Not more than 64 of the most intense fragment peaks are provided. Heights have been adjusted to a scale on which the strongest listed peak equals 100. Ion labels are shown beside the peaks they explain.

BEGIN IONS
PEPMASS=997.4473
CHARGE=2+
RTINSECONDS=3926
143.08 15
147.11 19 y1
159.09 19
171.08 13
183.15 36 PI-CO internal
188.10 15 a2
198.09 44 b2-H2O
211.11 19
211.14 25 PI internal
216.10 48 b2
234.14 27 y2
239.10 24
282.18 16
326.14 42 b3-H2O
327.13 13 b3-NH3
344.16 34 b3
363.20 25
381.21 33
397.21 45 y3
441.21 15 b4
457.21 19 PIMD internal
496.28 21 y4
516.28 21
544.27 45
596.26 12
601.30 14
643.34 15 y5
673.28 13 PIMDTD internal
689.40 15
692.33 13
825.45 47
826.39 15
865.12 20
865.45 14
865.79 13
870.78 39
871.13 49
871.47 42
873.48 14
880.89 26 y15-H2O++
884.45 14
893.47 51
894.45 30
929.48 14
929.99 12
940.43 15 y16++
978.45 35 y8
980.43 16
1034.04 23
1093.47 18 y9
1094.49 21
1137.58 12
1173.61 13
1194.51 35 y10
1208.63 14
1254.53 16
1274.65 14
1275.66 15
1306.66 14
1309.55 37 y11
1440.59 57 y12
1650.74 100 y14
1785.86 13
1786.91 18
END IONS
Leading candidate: NTQPIMDTDGS(fo)YFVYSK
Confidence: 85%
Other candidates: other, probability 15%
Mods: formylation on S11 | Elemental formula: C88H128N20O31S | Monoisotopic mass: 1992.8775 Da | Explained intensity: 47% | Bond coverage: 14 of 16

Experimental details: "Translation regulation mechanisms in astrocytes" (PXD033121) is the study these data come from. The sample was obtained from Mus musculus. The protein sample was treated with trypsin for digestion. Fragmentation: HCD; instrument: Q Exactive HF.